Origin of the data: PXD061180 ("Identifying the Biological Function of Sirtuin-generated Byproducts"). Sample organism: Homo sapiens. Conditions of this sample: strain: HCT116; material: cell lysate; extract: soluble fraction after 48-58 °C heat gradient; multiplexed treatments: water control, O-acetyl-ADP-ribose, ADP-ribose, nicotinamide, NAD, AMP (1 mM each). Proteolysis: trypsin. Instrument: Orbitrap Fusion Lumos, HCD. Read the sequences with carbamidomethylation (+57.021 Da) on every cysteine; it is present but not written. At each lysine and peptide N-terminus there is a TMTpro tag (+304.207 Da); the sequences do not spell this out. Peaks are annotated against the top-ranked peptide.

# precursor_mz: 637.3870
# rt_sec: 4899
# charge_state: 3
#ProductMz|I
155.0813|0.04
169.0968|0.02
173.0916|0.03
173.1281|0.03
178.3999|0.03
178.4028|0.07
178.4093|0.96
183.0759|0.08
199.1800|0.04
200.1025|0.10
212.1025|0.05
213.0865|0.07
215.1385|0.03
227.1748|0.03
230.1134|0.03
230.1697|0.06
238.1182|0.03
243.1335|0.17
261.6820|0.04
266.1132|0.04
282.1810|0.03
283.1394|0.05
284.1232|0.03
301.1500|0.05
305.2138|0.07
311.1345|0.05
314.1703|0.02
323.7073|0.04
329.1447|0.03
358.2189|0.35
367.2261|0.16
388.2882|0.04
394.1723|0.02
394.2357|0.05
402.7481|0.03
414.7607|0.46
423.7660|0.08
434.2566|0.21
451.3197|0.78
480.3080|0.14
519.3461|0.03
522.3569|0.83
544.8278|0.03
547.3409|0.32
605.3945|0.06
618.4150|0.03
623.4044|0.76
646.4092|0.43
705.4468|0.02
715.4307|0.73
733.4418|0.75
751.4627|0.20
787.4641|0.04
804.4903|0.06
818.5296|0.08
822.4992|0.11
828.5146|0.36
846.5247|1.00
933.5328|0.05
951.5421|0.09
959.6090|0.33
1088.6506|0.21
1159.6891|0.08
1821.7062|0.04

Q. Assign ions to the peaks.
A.
y1 +K	451.3197
y2 +A	522.3569
y2++	261.6820
y3 +T	623.4044
y4 +Q	751.4627
y5 +A	822.4992
y6 +E	951.5421
b1 +E	434.2566
b2 +I	547.3409
b3 +V	646.4092
b4 +S	733.4418
b5 +L	846.5247
b6 +I	959.6090
b7 +E	1088.6506
b8 +A	1159.6891
y3-H2O	605.3945
y4-H2O++	367.2261
y5-H2O	804.4903
y5-H2O++	402.7481
y6-H2O	933.5328
b4-H2O	715.4307
b5-H2O	828.5146
a2	519.3461
a3	618.4150
a4	705.4468
a5	818.5296
int(TA-H2O)	155.0813
int(TA)	173.0916
int(LI-CO)	199.1800
int(AQ)	200.1025
int(QT-H2O)	212.1025
int(IE-CO)	215.1385
int(LI)	227.1748
int(QT)	230.1134
int(IE)	243.1335
int(AQT-H2O)	283.1394
int(AQT)	301.1500
int(EAQ-H2O)	311.1345
int(IEA)	314.1703
int(EAQ)	329.1447
whole tag	305.2138

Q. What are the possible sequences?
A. EIVSLIEAQTAK
Confidence: almost certain, 99%
Lower-ranked matches: none

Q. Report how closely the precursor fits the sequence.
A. Theory gives m/z 637.3867; the error is then +0.5 ppm.

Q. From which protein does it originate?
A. Pre-mRNA cleavage complex 2 protein Pcf11 (PCF11, O94913), residues 53 to 64.

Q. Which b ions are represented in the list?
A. b1, b2, b3, b4, b5, b6, b7 and b8.

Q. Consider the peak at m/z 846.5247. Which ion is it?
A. m/z 846.5247 is identified as b5, representing the first 5 residues (EIVSL), charge 1+.